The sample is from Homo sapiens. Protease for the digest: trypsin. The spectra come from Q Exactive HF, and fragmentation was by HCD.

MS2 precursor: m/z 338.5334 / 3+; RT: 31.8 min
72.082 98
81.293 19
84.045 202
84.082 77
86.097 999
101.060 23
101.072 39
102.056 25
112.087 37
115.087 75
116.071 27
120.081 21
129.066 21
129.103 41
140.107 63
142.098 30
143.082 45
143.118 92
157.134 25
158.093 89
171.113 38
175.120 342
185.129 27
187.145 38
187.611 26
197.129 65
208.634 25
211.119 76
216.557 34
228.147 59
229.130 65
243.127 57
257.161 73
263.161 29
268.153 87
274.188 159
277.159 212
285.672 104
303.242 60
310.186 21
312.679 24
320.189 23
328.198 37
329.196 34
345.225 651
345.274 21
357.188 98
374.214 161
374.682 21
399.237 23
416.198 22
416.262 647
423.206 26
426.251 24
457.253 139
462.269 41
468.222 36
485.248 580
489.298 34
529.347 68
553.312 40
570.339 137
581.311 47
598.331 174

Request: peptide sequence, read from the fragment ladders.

A neutral mass of 1012.578 Da follows from the precursor at m/z 338.5334 with charge 3+.

The y ladder begins at 19.018 (water plus a proton) and is read from the C-terminus:
y1 175.120: +156.102 = R
y2 274.188: +99.068 = V
y3 345.225: +71.037 = A
y4 416.262: +71.037 = A
y5 529.347: +113.085 = L/I
Step from the final y ion to the whole peptide (MH+): 484.24 = an unresolved gap

b series | from N-terminus | start H+ (1.007):
b2 228.147: +227.140 = a gap (could be A + R, or L/I + N, or Q + V, in either order)
b3 357.188: +129.041 = E
b4 485.248: +128.060 = Q
b5 598.331: +113.083 = L/I

The steps fix (227.140 Da)EQLAAVR, where a mass stands for residues that they leave open. L stands for leucine or isoleucine, which have the same mass.

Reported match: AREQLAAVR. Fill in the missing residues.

227.140: AR, 227.138 by calculation
Total: 1012.578 Da calculated, 1012.578 Da from the precursor.

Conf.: 0.99
Fragment matches: 86.10 = immonium L/I | 345.23 = y3 | 416.26 = y4 | 485.25 = b4 | 175.12 = y1 | 84.05 = immonium E-H2O | 598.33 = b5 | 274.19 = y2 | 457.25 = a4 | 570.34 = a5 | 72.08 = immonium V | 357.19 = b3 | 143.12 = internal AV-CO | 158.09 = y1-NH3 | 211.12 = b2-NH3 | 115.09 = internal AA-CO | 257.16 = y2-NH3 | 529.35 = y5 | 228.15 = b2 | 243.13 = b4 2+ | 581.31 = b5-NH3 | 143.08 = internal AA | 101.07 = immonium Q | 171.11 = internal AV | 328.20 = y3-NH3 | 112.09 = immonium R-NH3 | 468.22 = b4-NH3 | 329.20 = a3 | 185.13 = internal LA | 102.06 = immonium E | 157.13 = internal LA-CO | 208.63 = y4 2+ | 399.24 = y4-NH3